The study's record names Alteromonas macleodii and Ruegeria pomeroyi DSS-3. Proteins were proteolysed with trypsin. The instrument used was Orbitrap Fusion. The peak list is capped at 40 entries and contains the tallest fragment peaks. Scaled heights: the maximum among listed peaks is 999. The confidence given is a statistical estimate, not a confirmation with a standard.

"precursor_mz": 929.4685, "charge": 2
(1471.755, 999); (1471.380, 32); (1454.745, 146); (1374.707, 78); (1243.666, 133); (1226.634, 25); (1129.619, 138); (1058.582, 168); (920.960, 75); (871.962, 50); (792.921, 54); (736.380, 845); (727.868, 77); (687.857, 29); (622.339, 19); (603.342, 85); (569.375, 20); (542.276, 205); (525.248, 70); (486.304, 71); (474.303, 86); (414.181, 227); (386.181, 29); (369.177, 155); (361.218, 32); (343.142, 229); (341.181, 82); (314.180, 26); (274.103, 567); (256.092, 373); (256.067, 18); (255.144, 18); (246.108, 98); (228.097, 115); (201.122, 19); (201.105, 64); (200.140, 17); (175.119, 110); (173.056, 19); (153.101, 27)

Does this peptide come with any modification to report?
Modifications to report: none.

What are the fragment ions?
175.119: y1 +R | 361.218: y3 +SV | 474.303: y4 +I | 603.342: y5 +E | 1058.582: y9 | 1129.619: y10 +A | 1243.666: y11 +N | 622.339: y11 2+ | 1374.707: y12 +M | 687.857: y12 2+ | 1471.755: y13 +P | 736.380: y13 2+ | 792.921: y14 2+ +I | 871.962: y16 2+ +GT | 173.056: b2 +DG | 274.103: b3 +T | 1226.634: y11-NH3 | 1454.745: y13-NH3 | 727.868: y13-NH3 2+ | 256.092: b3-H2O | 369.177: b4-H2O | 246.108: a3 | 920.960: precursor-NH3 2+ | 200.140: int AK | 201.122: int IS | 314.180: int NAK | 343.142: int PMN | 414.181: int PMNA | 542.276: int PMNAK

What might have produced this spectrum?
DGTIPMNAKPTEEISVR
Conf.: 0.99

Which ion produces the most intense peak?
m/z 1471.755 represents y13, namely the last 13 residues (PMNAKPTEEISVR), charge 1+.

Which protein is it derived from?
Cobaltochelatase subunit CobS (SPO2853, Q5LPJ5, Ruegeria pomeroyi), residues 3 to 19.

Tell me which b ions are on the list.
b2 and b3.